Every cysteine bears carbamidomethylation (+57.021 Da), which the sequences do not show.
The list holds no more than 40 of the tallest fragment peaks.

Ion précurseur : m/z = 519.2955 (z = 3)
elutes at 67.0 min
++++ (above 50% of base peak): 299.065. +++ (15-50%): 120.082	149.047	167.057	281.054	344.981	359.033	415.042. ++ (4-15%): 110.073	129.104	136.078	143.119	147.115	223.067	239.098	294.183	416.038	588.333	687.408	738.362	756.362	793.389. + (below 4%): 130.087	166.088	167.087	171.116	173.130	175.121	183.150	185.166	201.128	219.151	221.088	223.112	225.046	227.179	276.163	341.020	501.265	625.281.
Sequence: EHQFTIIVAELQK
Match probability: 0.80
Peak labels: y1 at 147.115 | y5 at 588.333 | y6 at 687.408 | b6 at 756.362 | y1-H2O at 129.104 | y1-NH3 at 130.087 | b5-H2O at 625.281 | b6-H2O at 738.362 | immonium H at 110.073 | immonium F at 120.082

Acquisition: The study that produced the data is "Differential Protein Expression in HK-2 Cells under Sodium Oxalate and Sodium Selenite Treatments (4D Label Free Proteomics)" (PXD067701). Sample source (organism): Homo sapiens. Sample conditions: strain: HK-2; material: cells. Enzyme used for proteolysis: trypsin. Setup: Q Exactive, HCD.